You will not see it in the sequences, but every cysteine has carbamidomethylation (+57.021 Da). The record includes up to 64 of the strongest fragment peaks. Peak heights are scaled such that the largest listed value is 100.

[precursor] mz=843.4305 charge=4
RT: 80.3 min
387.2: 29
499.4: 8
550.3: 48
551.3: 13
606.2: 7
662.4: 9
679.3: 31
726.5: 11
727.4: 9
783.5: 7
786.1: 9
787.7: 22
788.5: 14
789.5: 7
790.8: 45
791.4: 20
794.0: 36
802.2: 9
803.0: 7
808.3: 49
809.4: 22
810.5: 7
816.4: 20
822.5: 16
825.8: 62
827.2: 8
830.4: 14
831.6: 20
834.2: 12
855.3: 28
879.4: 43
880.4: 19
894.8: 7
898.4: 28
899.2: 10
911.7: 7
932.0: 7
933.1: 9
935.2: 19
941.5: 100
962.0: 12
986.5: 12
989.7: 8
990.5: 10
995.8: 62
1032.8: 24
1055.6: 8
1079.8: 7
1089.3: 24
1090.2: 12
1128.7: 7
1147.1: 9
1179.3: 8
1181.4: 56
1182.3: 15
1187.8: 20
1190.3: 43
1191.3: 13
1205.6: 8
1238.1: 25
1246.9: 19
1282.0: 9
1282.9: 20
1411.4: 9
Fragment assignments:
- 387.2: y3+
- 550.3: y4+
- 679.3: y5+
- 808.3: y6+
- 879.4: y7+
- 1187.8: y20++
- 825.8: y21+++
- 499.4: b9++
- 1032.8: b18++
- 1089.3: b19++
- 1147.1: b20++
- 1190.3: b21++
- 794.0: b21+++
- 1246.9: b22++
- 855.3: b23+++
- 898.4: b24+++
- 1411.4: b25++
- 941.5: b25+++
- 995.8: b26+++
- 1205.6: b11-H2O+
- 1181.4: b21-H2O++
- 726.5: b13++ or b19+++
- 551.3: y4+ 13C
- 809.4: y6+ 13C
- 880.4: y7+ 13C
Peptide call: VHLVYANVTPEDILLKEELDSLAEEYPDR (0.90)
Chemical formula: C151H236N36O51
Calculated mass: 3369.6980 Da
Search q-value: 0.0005
Order not fixed by the main ion series: V1-V8, P10-E18, P27-R29

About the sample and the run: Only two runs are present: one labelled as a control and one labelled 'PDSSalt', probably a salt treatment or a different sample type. The peptides come from proteins digested with trypsin. Acquired with CID fragmentation. Fragment tolerance: 0.5 m/z.